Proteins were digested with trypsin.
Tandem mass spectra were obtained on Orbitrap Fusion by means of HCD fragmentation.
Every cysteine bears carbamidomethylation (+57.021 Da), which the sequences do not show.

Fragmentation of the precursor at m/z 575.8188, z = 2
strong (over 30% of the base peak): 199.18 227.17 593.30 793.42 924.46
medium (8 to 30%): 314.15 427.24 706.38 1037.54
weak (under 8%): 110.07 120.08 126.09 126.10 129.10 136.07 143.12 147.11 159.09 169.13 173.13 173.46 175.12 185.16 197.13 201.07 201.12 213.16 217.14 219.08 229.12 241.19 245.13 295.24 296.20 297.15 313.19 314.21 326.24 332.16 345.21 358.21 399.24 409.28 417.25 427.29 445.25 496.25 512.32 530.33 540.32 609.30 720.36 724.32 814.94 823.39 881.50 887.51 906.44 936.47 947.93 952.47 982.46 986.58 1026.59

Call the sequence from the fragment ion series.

Neutral mass 1149.623 Da (precursor m/z 575.8188, 2+).

y series, C-terminal end first, starting from the mass of water plus a proton (19.018):
y1 175.12: +156.10 = R
y? 496.25: +321.13 = a gap that this step does not resolve
y? 593.30: +97.05 = P
y? 706.38: +113.08 = L/I
y? 793.42: +87.04 = S
y? 924.46: +131.04 = M
y? 1037.54: +113.08 = L/I
From: last y ion; to: whole peptide (MH+); difference: 113.09 = L/I

b fragments, read from the N-terminus, starting with one proton (1.007):
b2 227.17: +226.16 = maybe L/I + L/I
b3 358.21: +131.04 = M
b4 445.25: +87.04 = S

What the steps support is LLMSLP(321.13 Da)R; they leave the rest open. Any L could be I.

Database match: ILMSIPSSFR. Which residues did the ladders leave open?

Gap 321.13 -> SSF (321.132)
Its calculated mass is 1149.622 Da, and the precursor gives 1149.623.

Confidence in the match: 99%
Fragment ions:
  175.12 y1
  496.25 y4
  593.30 y5
  297.15 y5^2
  706.38 y6
  793.42 y7
  924.46 y8
  1037.54 y9
  227.17 b2
  358.21 b3
  445.25 b4
  906.44 y8-18
  427.24 b4-18
  540.32 b5-18
  199.18 a2
  417.25 a4
  173.13 int SI-28
  201.07 int MS-18
  201.12 int SI
  217.14 int LM-28
  219.08 int MS
  245.13 int LM
  314.15 int LMS-18
  332.16 int LMS
  120.08 immonium F